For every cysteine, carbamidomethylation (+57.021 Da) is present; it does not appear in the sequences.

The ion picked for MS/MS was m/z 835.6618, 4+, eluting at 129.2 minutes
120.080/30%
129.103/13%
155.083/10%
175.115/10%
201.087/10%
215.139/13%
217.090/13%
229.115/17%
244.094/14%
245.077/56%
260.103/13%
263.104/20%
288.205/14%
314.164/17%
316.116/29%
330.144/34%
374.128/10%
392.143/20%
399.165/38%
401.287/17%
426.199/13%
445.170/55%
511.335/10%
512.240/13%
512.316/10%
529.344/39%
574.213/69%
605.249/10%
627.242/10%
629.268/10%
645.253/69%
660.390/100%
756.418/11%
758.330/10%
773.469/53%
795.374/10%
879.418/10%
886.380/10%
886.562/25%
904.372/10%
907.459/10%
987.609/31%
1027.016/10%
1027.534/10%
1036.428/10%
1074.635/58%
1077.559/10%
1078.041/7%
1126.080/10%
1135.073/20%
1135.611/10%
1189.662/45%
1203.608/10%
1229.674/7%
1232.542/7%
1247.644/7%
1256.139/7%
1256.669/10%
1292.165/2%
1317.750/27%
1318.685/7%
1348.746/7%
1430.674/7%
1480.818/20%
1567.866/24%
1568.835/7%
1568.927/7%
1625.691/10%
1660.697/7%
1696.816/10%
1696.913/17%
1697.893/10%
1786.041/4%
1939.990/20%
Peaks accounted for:
288.205 y2
401.287 y3
529.344 y4
660.390 y5
773.469 y6
886.562 y7
987.609 y8
1074.635 y9
1189.662 y10
1317.750 y11
1480.818 y12
1567.866 y13
1696.913 y14
1939.990 y16
1027.016 y17++
1077.559 y18++
1135.073 y19++
1256.139 y21++
330.144 b3
445.170 b4
574.213 b5
645.253 b6
758.330 b7
511.335 y4-H2O
512.316 y4-NH3
1126.080 y19-H2O++
1247.644 y21-NH3++
627.242 b6-H2O
155.083 a2
201.087 internal-EA
215.139 internal-TL
244.094 internal-NE
245.077 internal-DE
263.104 internal-FD
316.116 internal-DEA
392.143 internal-FDE
120.080 imm(F)
Top hit: (pyro)-QAFDEAIAELDTLNEESYKDSTLIMQLLR (99%)
Calculated mass: 3338.6228 Da | Error: -1.4 ppm | Share of listed intensity explained: 73% | Bonds covered: 23 of 28 | Order taken from the database: Q1-F3, E9-L10, N14-E15, L28-R29

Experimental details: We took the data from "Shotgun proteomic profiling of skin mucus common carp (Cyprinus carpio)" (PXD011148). Taxonomy: Cyprinus carpio. Experimental condition: material: skin mucus; treatment: Ichthyophthirius multifiliis exposure by cohabitation; time: 1 day post-exposure; group: exposed 1 day. Digestion of the proteins employed trypsin. Acquisition was done on TripleTOF 5600.